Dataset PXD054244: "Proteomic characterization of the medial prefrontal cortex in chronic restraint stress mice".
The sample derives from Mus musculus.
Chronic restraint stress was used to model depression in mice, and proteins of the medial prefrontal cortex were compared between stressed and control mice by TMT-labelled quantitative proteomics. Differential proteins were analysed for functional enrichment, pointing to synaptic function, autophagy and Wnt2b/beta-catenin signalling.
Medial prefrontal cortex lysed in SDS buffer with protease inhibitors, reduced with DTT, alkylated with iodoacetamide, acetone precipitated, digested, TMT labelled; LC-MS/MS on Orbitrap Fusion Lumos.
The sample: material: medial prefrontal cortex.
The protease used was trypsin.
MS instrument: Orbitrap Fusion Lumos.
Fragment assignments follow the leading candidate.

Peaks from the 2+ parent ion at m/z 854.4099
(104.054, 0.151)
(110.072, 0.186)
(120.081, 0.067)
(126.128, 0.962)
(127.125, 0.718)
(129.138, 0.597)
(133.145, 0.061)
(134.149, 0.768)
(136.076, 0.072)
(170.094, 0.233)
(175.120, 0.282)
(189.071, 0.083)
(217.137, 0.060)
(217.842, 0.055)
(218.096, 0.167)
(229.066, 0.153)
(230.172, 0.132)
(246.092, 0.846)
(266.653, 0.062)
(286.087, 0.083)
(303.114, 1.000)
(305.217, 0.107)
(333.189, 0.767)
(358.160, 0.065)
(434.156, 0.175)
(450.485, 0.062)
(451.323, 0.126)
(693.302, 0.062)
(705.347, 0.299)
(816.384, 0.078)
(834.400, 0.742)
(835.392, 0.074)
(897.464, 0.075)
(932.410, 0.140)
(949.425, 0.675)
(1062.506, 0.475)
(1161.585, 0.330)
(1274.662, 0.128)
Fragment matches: 175.120 (y1), 333.189 (y3), 834.400 (y8), 949.425 (y9), 1062.506 (y10), 1161.585 (y11), 1274.662 (y12), 246.092 (b2), 303.114 (b3), 434.156 (b4), 816.384 (y8-H2O), 229.066 (b2-NH3), 286.087 (b3-NH3), 218.096 (a2), 189.071 (internal-MG), 358.160 (internal-IN(+0.98)E), 104.054 (imm M)
Candidate sequences:
1. NMGMIVIN(+0.98)EGSLDGTR 99%
Modifications: deamidation on N8
Precursor error: +5.0 ppm
Explained intensity: 56%
Bond coverage: 9 of 15
Source protein: Phospholipid-transporting ATPase IA (Atp8a1, P70704)
Residues: 705-720
Observed mass: 1706.805 Da